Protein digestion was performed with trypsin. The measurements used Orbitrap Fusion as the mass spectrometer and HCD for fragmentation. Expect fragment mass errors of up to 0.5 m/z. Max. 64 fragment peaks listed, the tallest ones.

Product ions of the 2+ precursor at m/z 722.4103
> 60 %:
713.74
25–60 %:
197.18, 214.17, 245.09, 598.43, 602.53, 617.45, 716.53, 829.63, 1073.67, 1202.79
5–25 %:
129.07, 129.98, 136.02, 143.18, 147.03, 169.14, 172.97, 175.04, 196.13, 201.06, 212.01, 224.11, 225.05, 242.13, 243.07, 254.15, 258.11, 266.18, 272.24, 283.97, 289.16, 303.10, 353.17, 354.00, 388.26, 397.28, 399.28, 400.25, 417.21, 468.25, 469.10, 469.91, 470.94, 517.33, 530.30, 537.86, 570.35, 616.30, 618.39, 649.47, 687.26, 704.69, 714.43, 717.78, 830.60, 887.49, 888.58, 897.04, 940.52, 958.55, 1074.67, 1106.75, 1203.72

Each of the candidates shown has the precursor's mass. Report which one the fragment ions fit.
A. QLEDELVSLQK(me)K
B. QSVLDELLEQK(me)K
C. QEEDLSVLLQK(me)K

Chosen: A (QLEDELVSLQK(me)K). Match counts for b and y ions: 12 for A, 4 for B and 7 for C.

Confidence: 0.85
Ion assignments: 147.03 y1 | 289.16 y2 | 417.21 y3 | 530.30 y4 | 617.45 y5 | 716.53 y6 | 829.63 y7 | 958.55 y8 | 1073.67 y9 | 1202.79 y10 | 242.13 b2 | 129.07 y1-H2O | 272.24 y2-NH3 | 399.28 y3-H2O | 224.11 b2-H2O | 353.17 b3-H2O | 468.25 b4-H2O | 214.17 a2 | 649.47 b11++ or y11-H2O++ | 713.74 parent-H2O++ | 618.39 y5 iso1 | 830.60 y7 iso1 | 1074.67 y9 iso1 | 1203.72 y10 iso1